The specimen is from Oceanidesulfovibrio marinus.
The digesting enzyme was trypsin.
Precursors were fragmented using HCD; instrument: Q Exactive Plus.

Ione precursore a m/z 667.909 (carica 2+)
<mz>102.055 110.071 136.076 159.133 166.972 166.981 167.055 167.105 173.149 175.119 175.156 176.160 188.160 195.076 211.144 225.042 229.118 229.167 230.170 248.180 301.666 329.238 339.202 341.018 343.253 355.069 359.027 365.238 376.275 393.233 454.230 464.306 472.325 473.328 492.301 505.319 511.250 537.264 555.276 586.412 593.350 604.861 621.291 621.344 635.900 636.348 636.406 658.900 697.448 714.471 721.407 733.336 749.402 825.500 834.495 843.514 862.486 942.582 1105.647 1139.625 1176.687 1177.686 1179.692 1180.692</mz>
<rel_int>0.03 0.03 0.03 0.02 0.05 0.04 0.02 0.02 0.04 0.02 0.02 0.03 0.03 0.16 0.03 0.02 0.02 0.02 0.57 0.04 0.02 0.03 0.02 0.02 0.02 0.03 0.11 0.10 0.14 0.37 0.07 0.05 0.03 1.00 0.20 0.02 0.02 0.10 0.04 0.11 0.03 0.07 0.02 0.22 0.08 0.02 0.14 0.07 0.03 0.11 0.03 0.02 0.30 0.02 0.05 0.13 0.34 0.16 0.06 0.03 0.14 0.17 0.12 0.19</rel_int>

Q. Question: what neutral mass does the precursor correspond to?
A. The neutral mass is 1333.803 Da, from (m/z − 1.00728) × 2.

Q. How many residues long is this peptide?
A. The peptide is 7 residues long.

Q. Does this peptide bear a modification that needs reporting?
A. Yes, the peptide bears a TMT 6/10/11-plex tag on the N-terminus and a TMT 6/10/11-plex tag on K7.

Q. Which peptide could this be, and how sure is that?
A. (+229.16)-YVEQLPK(+229.16) 99%

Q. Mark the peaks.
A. y(2) (473.328), cleaved tag (230.170), b(1) (393.233), b(5) (862.486), b(4) (749.402), b(3) (621.344), b(2) (492.301), y(6) (942.582), y(1) (376.275), y(5) (843.514), y(3) (586.412), y(4) (714.471), a(1) (365.238), p-H2O++ (658.900), a(5) (834.495), a(2) (464.306), Imm-E (102.055), a(4) (721.407), y(4)-NH3 (697.448), a(3) (593.350), Imm-Y (136.076), internal LP (211.144), internal QLP (339.202), internal VE (229.118), y(5)-H2O (825.500)

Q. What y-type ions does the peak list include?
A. y1, y2, y3, y4, y5 and y6.

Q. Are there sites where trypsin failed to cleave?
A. Zero missed sites.

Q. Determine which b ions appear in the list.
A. b1, b2, b3, b4 and b5.